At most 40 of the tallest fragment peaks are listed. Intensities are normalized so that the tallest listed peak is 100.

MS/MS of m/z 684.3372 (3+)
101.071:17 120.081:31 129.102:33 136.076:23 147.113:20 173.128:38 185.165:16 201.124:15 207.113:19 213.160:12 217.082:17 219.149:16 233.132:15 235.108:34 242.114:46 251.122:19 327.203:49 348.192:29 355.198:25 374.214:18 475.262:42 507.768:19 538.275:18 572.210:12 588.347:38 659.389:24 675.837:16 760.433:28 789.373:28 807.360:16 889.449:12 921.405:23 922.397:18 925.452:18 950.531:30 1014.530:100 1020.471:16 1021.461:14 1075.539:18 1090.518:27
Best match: KDFPGGWTGDTETALTAAGR (good, 90%)
Calculated monoisotopic mass: 2049.9756 Da
Matched intensity: 18%
Bonds covered: 5 of 19
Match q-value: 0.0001
Neutral mass: 2049.990 Da
Order taken from the database: K1-E12, A17-R20
Peak annotations:
101.071 17 ?
120.081 31 immonium F
129.102 33 ?
136.076 23 ?
147.113 20 ?
173.128 38 ?
185.165 16 ?
201.124 15 ?
207.113 19 ?
213.160 12 ?
217.082 17 ?
219.149 16 ?
233.132 15 ?
235.108 34 ?
242.114 46 ?
251.122 19 ?
327.203 49 ?
348.192 29 ?
355.198 25 ?
374.214 18 y4
475.262 42 y5
507.768 19 ?
538.275 18 ?
572.210 12 ?
588.347 38 y6
659.389 24 y7
675.837 16 ?
760.433 28 y8
789.373 28 ?
807.360 16 ?
889.449 12 ?
921.405 23 ?
922.397 18 ?
925.452 18 ?
950.531 30 ?
1014.530 100 ?
1020.471 16 ?
1021.461 14 ?
1075.539 18 ?
1090.518 27 ?

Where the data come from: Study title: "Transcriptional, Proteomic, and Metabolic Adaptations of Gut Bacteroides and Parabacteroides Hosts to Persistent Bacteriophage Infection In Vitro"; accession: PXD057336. Proteolysis: trypsin. The fragmentation method was HCD, and the measurements were made on Orbitrap Exploris 480.